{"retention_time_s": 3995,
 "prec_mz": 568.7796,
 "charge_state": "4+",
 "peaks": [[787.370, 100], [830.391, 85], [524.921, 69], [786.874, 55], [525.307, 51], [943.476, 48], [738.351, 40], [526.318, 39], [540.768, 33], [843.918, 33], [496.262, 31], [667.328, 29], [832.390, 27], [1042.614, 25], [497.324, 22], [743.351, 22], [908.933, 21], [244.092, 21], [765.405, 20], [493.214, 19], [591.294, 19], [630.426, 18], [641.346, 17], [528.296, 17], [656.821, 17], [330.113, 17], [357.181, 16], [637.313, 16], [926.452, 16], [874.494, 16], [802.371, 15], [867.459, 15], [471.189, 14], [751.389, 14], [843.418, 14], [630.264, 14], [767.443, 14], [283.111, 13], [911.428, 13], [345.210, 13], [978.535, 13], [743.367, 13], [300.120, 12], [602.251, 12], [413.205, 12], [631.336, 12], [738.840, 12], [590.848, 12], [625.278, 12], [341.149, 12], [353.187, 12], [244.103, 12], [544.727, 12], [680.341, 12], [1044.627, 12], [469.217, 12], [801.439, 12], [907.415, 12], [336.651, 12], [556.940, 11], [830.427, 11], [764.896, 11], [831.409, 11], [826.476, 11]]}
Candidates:
1. VLDQMLPYMTHLYGNPHSR, 0.99
Modified residues: none; Theoretical neutral mass: 2271.0929 Da; Cleavages seen: 11 of 18; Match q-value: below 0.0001; Measured neutral mass: 2271.089 Da; Order not shown by the fragments: V1-Q4, G14-N15, P16-R19
Peaks accounted for: y13²⁺ 13C = 787.370 | y7 = 830.391 | y13³⁺ = 524.921 | y13²⁺ = 786.874 | y8 = 943.476 | y12²⁺ = 738.351 | y9²⁺ = 540.768 | y4 = 496.262 | y6 = 667.328 | internal PYMTHL = 743.351 | y15²⁺ = 908.933 | internal PYMT = 493.214 | y10²⁺ = 591.294 | y11²⁺ = 656.821 | y8-NH3 = 926.452 | y14²⁺ = 843.418

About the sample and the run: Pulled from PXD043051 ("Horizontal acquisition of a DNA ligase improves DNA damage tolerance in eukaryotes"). Sample organism: Adineta vaga. Conditions of this sample: material: whole animal soluble protein extract. Digestion was done with trypsin. Instrument used: timsTOF Pro.